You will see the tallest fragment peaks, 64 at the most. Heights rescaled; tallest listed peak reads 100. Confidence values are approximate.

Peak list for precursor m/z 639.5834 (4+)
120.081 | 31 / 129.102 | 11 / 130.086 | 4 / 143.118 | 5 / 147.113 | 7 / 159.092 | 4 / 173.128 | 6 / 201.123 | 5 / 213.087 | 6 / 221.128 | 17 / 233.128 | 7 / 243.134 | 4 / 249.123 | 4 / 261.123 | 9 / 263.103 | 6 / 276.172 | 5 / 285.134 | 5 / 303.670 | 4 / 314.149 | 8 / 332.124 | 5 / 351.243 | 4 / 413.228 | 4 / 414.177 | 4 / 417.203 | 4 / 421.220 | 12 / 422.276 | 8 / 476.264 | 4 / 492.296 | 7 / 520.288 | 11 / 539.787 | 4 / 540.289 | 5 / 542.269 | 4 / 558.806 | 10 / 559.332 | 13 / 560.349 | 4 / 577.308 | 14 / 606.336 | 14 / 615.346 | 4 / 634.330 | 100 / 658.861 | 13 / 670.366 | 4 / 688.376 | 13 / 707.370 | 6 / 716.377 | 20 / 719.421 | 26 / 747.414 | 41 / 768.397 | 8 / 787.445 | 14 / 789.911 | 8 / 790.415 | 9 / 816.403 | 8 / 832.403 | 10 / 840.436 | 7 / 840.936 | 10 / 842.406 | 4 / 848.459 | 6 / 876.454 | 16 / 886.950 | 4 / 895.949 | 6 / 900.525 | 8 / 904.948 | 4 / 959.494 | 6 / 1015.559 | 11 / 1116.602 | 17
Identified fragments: 120.081 -> imm. F; 129.102 -> y1-H2O; 130.086 -> y1-NH3; 147.113 -> y1; 173.128 -> int TV-CO; 201.123 -> int TV; 221.128 -> int TF-CO; 243.134 -> int LE; 249.123 -> int TF; 263.103 -> int FD; 276.172 -> int FK; 285.134 -> int HF; 413.228 -> int HFK; 414.177 -> int EHF; 421.220 -> b3; 422.276 -> y3; 520.288 -> b4; 542.269 -> int EHFK; 558.806 -> y9^2; 559.332 -> y4; 577.308 -> b5; 606.336 -> y10-H2O^2; 615.346 -> y10^2; 634.330 -> b6; 658.861 -> y11^2; 670.366 -> y5-H2O; 688.376 -> y5; 707.370 -> y12-H2O^2; 716.377 -> y12^2; 719.421 -> a7; 747.414 -> b7; 787.445 -> y6; 789.911 -> y13^2; 790.415 -> y13^2 isotope; 840.436 -> y14^2; 840.936 -> y14^2 isotope; 848.459 -> a8; 876.454 -> b8; 895.949 -> y15-H2O^2; 900.525 -> y7; 904.948 -> y15^2; 959.494 -> b9-H2O; 1015.559 -> y8; 1116.602 -> y9
Ranked matches:
1. RYTVGGLETFDSLTDLVEHFKK (confidence 99%)
Mods: none
Chemical formula: C116H179N29O36
Precursor error: -0.9 ppm
Protein: Tyrosine-protein phosphatase non-receptor type 6 (PTPN6, P29350)
Location: 175-196
Neutral mass: 2554.304 Da
Stretches of unproven order: R1-T3, F20-K21

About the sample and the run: The biological material was derived from Homo sapiens. Fragmentation = HCD.